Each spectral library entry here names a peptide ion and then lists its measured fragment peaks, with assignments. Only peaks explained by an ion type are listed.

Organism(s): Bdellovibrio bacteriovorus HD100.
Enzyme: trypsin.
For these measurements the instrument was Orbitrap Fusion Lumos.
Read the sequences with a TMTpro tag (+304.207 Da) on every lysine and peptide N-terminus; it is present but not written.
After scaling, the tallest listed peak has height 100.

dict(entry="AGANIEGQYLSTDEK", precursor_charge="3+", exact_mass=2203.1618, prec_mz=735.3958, moz=np.array([136.075,186.087,243.134,249.159,277.154,297.119,305.214,315.129,349.150,376.251,433.272,451.320,504.309,562.352,580.362,590.357,618.352,695.389,703.442,731.436,778.423,796.436,843.453,860.478,865.455,883.467,917.500,978.544,996.552,1017.566,1028.539,1045.558,1159.615,1180.621,1208.623]), intensity=np.array([23,12,4,5,3,9,6,6,4,10,7,32,16,6,31,3,100,24,7,49,3,24,2,26,6,49,14,2,16,4,2,32,5,2,5]), ann=["immonium Y","int(AN)","int(IE)","int(YL-28)","int(YL)","int(EGQ-18)","intact tag","int(EGQ)","int(GQY)","b1","b2","y1","b3","y2-18","y2","a4","b4","y3","a5","b5","y4-18","y4","b6-17","b6","y5-18","y5","b7","y6-18","y6","a8","b8-17","b8","y7","a9","b9"])
Confidence: 0.99

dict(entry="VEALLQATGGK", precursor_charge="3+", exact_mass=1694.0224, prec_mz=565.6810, moz=np.array([200.103,242.149,305.214,333.710,360.223,376.288,404.283,424.251,451.320,508.341,533.325,548.334,604.362,666.410,689.452,717.446,719.437,737.447,802.541,830.532,958.591]), intensity=np.array([3,7,13,2,3,2,7,3,22,19,12,7,65,27,9,100,5,11,2,27,4]), ann=["int(QA)","int(LQ)","intact tag","y4(2+)","y5-18(2+)","a1","b1","y6-18(2+)","y1","y2","b2","y3-17","b3","y4","a4","b4","y5-18","y5","a5","b5","b6"])
Confidence: 0.99

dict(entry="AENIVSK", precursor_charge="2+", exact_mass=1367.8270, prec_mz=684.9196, moz=np.array([305.214,348.256,357.175,376.251,451.319,477.298,505.292,520.336,538.351,591.341,619.336,637.419,675.915,676.409,704.423,732.419,750.505,803.494,814.458,831.488,864.546,900.508,918.520,975.570,993.588]), intensity=np.array([24,14,4,43,49,7,39,5,94,7,81,70,9,17,31,100,18,6,3,90,32,6,34,3,29]), ann=["intact tag","a1","int(ENI)","b1","y1","a2","b2","y2-18","y2","a3","b3","y3","parent-18(2+)","parent-17(2+)","a4","b4","y4","a5","b5-17","b5","y5","b6-18","b6","y6-18","y6"])
Confidence: 0.99

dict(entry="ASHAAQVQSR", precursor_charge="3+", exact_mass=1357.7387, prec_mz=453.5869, moz=np.array([110.071,175.119,200.103,291.669,300.675,336.193,371.712,373.184,376.253,390.209,445.273,463.284,489.277,617.337,688.372,759.408]), intensity=np.array([82,10,11,13,83,40,12,16,32,24,31,100,27,27,81,51]), ann=["immonium H","y1","int(AQ)","b3-18(2+)","b3(2+)","b4(2+)","b5(2+)","y3-17","b1","y3","b2-18","b2","y4","y5","y6","y7"])
Confidence: 0.99